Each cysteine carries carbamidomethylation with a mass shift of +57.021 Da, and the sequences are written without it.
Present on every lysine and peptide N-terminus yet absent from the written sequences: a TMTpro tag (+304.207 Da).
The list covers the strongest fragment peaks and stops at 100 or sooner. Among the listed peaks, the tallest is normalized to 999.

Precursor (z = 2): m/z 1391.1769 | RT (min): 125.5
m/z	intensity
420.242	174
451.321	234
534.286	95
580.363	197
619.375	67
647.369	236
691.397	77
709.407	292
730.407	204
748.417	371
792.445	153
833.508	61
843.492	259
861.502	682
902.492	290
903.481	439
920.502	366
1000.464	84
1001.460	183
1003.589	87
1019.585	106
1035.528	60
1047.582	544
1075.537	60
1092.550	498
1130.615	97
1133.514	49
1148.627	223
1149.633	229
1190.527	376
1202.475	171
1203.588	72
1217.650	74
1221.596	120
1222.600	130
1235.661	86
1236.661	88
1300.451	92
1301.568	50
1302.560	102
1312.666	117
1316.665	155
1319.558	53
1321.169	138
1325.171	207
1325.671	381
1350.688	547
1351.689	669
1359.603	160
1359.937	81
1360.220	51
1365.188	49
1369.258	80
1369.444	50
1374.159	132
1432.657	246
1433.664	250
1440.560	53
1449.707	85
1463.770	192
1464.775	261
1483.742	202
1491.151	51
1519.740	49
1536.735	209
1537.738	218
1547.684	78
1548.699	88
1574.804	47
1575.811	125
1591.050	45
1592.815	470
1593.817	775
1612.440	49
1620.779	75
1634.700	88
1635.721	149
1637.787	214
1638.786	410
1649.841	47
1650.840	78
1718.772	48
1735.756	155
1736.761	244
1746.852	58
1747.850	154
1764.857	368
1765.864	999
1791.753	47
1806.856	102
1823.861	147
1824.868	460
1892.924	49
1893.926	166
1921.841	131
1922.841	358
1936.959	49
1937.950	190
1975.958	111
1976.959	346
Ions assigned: 451.32 (y_1+ +K), 580.36 (y_2+ +E), 709.41 (y_3+ +E), 1133.51 (y_6+ +DQT(ph)), 1190.53 (y_7+ +G), 420.24 (b_1+ +D), 534.29 (b_2+ +N), 647.37 (b_3+ +L), 748.42 (b_4+ +T), 861.50 (b_5+ +L), 1047.58 (b_6+ +W), 1148.63 (b_7+ +T), 1235.66 (b_8+ +S), 1350.69 (b_9+ +D), 1463.77 (b_10+ +L), 691.40 (y_3-H2O+), 792.45 (y_4-H3PO4+), 920.50 (y_5-H3PO4+), 1000.46 (y_5-H2O+), 1001.46 (y_5-NH3+), 1035.53 (y_6-H3PO4+), 1092.55 (y_7-H3PO4+), 1301.57 (y_8-NH3+), 730.41 (b_4-H2O+), 843.49 (b_5-H2O+), 1130.62 (b_7-H2O+), 1217.65 (b_8-H2O+), 1574.80 (b_11-NH3+), 1746.85 (b_13-NH3+), 619.38 (a_3+), 833.51 (a_5+), 1019.59 (a_6+), 1149.63 (b_7+ isotope), 1236.66 (b_8+ isotope), 1351.69 (b_9+ isotope), 1464.78 (b_10+ isotope)
Candidate peptides:
1. DNLTLWTSDLQGDQT(ph)EEK (prob. 0.99)
Molecular formula: C104[13C]14H188N25[15N]4O45P
Calculated monoisotopic mass: 2780.3403 Da
Cleavages seen: 15 of 17
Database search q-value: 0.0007
Protein: 14-3-3 protein I (14-3-3I, C0H4V6)
Neutral mass: 2780.339 Da
Residues whose order the peaks leave open: D13-T15

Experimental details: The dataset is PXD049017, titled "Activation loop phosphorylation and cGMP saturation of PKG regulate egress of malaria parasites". The sample is from Plasmodium falciparum 3D7. The sample: strain: 3D7; material: schizonts; treatment: compound 2 for 2 h then washout for 15 min; extract: phosphopeptides (SMOAC TiO2 and Fe-NTA), high pH reversed-phase fraction; tmt mix: PKG-GFP control, pkg T695A and pkg T695E lines (rapamycin treated), 3 biological x 2 technical replicates; fraction: 4. The digestion used trypsin. Spectra were recorded on Orbitrap Eclipse using CID fragmentation.